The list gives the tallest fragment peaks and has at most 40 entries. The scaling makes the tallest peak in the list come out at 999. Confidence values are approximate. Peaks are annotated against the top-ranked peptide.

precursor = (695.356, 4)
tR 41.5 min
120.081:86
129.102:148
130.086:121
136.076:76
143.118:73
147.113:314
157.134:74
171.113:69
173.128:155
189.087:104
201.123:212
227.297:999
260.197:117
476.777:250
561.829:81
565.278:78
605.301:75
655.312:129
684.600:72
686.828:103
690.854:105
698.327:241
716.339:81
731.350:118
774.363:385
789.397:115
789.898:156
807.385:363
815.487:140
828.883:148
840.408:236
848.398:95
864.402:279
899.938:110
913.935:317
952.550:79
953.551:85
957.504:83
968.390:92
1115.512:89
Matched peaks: 147.11 is y1, 260.20 is y2, 815.49 is y7, 952.55 is y8, 476.78 is y8 2+, 561.83 is y10 2+, 828.88 is b15 2+, 864.40 is b16 2+, 913.94 is b17 2+, 655.31 is b18 3+, 698.33 is b19 3+, 731.35 is b20 3+, 774.36 is b21 3+, 807.39 is b22 3+, 840.41 is b23 3+, 129.10 is y1-H2O, 130.09 is y1-NH3, 120.08 is b2-NH3 2+, 690.85 is prec-H2O 4+, 143.12 is internal AV-CO, 171.11 is internal AV, 953.55 is y8 isotope
Proposed sequence: VRVGDRNTEQEEGGEAVHEVEVVIK [probable, 90%]
Explained intensity: 58%; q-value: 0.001; Observed mass: 2777.395 Da

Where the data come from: Organism(s): Homo sapiens. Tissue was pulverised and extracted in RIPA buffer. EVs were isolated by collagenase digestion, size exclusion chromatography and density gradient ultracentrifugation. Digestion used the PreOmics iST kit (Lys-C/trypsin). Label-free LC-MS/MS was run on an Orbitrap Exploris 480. Proteins were subjected to digestion with trypsin. Data were collected with HCD fragmentation on Orbitrap Exploris 480.